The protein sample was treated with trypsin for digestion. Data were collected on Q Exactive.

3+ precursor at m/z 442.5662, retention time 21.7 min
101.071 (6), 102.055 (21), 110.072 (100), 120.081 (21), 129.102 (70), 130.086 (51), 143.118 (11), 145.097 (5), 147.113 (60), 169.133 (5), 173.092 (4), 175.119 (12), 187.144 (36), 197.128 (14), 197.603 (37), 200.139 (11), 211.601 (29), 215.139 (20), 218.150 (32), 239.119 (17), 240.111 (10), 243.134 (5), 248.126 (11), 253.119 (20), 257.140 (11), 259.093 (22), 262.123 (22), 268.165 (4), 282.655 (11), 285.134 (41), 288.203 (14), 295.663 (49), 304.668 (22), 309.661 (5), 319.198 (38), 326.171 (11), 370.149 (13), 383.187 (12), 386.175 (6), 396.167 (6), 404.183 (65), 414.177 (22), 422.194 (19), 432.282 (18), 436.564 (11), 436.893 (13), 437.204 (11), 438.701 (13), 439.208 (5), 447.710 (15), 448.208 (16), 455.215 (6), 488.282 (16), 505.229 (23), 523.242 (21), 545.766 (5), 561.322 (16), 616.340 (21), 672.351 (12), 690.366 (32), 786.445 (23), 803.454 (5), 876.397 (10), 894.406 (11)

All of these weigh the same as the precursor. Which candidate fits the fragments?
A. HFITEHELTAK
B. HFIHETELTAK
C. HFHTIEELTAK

The answer is C. Count the b and y ions that match: 9 for A, 9 for B and 15 for C.

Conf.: secure
Labelled peaks: 147.113 (y1) | 218.150 (y2) | 319.198 (y3) | 432.282 (y4) | 561.322 (y5) | 690.366 (y6) | 803.454 (y7) | 285.134 (b2) | 422.194 (b3) | 211.601 (b3(2+)) | 523.242 (b4) | 262.123 (b4(2+)) | 383.187 (b6(2+)) | 894.406 (b7) | 447.710 (b7(2+)) | 129.102 (y1-H2O) | 130.086 (y1-NH3) | 200.139 (y2-H2O) | 672.351 (y6-H2O) | 404.183 (b3-H2O) | 505.229 (b4-H2O) | 253.119 (b4-H2O(2+)) | 309.661 (b5-H2O(2+)) | 876.397 (b7-H2O) | 438.701 (b7-H2O(2+)) | 545.766 (b9-H2O(2+)) | 257.140 (a2) | 436.564 (parent-H2O(3+)) | 436.893 (parent-NH3(3+)) | 145.097 (internal-TA-CO) | 173.092 (internal-TA) | 187.144 (internal-TI-CO) | 197.128 (internal-TI-H2O) | 215.139 (internal-TI) | 243.134 (internal-IE) | 259.093 (internal-EE) | 102.055 (imm(E)) | 110.072 (imm(H)) | 120.081 (imm(F)) | 448.208 (b7(2+) iso1)